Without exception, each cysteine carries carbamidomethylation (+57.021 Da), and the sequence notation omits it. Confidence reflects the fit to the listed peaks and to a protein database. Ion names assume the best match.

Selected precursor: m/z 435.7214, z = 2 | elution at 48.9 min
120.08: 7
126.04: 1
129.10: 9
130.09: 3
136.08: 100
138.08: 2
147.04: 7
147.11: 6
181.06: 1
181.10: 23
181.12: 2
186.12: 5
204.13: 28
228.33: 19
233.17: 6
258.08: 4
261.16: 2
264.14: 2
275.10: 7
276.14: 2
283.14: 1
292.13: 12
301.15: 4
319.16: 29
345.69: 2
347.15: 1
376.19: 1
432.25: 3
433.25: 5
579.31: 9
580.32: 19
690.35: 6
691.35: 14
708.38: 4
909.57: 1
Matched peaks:
- y(1) +K, 147.11
- y(2) +G, 204.13
- y(3) +D, 319.16
- y(4) +I, 432.25
- y(5) +F, 579.31
- b(2) +YQ, 292.13
- y(1)-H2O, 129.10
- y(1)-NH3, 130.09
- y(2)-H2O, 186.12
- y(3)-H2O, 301.15
- y(6)-NH3, 690.35
- b(2)-NH3, 275.10
- a(2), 264.14
- int. FI-CO, 233.17
- int. FI, 261.16
- int. FID, 376.19
- imm. F, 120.08
- imm. Y, 136.08
Shortlist:
#1 YQFIDGK, near certain, 99%
Mods: none | Bond coverage: 5 of 6 | Observed mass: 869.428 Da | Order taken from the database: Y1-Q2

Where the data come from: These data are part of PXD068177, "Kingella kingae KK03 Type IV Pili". The sample material stems from Kingella kingae PYKK081. Proteomic identification of proteins in purified type IV pili from wild-type Kingella kingae strain KK03, used to find the minor pilins that make up the pilus. A single pilus preparation was analysed; the rest of the study used genetics, adherence, motility and transformation assays. Conditions of this sample: strain: KK03; genotype: wild type; material: purified type IV pili; medium: chocolate agar. Enzyme used for proteolysis: trypsin. The mass spectrometer used for acquisition was Orbitrap Exploris 480.